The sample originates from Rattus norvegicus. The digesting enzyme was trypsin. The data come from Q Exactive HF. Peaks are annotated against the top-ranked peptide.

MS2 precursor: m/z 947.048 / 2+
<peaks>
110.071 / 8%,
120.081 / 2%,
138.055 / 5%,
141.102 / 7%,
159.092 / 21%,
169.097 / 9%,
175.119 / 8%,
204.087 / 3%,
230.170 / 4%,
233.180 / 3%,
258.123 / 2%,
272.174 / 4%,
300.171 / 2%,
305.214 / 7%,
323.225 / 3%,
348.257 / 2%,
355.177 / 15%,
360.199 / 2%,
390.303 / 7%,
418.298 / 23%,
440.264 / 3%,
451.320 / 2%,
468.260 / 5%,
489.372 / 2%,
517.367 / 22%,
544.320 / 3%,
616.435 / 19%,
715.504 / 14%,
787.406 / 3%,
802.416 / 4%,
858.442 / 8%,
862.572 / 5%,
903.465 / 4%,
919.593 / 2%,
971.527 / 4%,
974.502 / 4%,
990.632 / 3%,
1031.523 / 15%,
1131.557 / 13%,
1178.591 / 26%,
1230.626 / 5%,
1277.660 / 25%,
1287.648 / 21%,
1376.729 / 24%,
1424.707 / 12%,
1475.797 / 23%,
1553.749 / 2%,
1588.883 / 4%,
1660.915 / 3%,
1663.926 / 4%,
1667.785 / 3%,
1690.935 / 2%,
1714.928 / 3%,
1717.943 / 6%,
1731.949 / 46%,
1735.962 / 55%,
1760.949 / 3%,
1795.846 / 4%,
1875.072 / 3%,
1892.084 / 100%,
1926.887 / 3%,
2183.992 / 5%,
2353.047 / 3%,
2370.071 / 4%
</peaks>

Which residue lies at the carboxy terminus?
R, that is, arginine.

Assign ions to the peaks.
| m/z | ion |
|---|---|
| 120.081 | imm F |
| 175.119 | y1 |
| 305.214 | intact tag |
| 390.303 | a1 |
| 418.298 | b1 |
| 489.372 | a2 |
| 517.367 | b2 |
| 616.435 | b3 |
| 715.504 | b4 |
| 802.416 | y9 |
| 862.572 | b5 |
| 903.465 | y10 |
| 919.593 | b6 |
| 974.502 | y11 |
| 990.632 | b7 |
| 1031.523 | y12 |
| 1178.591 | y13 |
| 1277.660 | y14 |
| 1376.729 | y15 |
| 1475.797 | y16 |

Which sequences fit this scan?
- [TMTpro]-LVVVFGATGAQGGSVAR | 0.99

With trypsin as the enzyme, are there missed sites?
Count: 0.

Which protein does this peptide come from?
NmrA-like family domain-containing protein 1 (Fragments) (Nmral1, P86172), residues 2 to 18; it is shared, with other genes numbering 1.